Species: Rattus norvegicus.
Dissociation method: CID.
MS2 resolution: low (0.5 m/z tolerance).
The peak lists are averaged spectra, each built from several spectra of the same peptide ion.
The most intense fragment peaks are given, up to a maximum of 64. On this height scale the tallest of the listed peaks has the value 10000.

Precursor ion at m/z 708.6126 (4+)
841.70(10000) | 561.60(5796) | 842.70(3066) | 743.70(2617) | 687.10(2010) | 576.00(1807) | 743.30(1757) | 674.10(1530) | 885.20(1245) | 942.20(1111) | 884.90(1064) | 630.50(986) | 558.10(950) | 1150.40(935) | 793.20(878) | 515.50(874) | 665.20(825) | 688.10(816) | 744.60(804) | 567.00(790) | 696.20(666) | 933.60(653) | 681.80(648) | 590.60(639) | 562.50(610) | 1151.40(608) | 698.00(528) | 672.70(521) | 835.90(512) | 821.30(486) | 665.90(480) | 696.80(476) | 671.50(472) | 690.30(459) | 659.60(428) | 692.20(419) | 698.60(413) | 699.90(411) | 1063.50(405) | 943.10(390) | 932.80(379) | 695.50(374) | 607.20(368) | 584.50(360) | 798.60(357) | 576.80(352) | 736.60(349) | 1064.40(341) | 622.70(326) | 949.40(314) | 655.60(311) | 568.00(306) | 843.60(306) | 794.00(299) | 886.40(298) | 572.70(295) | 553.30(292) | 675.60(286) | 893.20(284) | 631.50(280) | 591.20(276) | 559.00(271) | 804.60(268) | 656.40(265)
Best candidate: YKEWVDQNSPVLLDDPVLC[Carbamidomethyl]DVAKK
Certainty: near certain
Lower-ranked matches: none found
PTMs: carbamidomethylation on C19; Formula: C127H199N31O40S; Cleavages seen: 10 of 23; Stretches of unproven order: Y1-W4, V5-D6, P16-K24
Peak labels:
- y9²⁺, 515.50
- y15³⁺, 561.60
- b9²⁺, 576.00
- b4, 607.20
- y11²⁺, 630.50
- b11²⁺, 674.10
- y12²⁺, 687.10
- y13²⁺, 743.70
- y14²⁺, 793.20
- b6, 821.30
- y15²⁺, 841.70
- y16²⁺, 885.20
- y17²⁺, 942.20
- b7, 949.40
- b9, 1150.40
- b9+i, 1151.40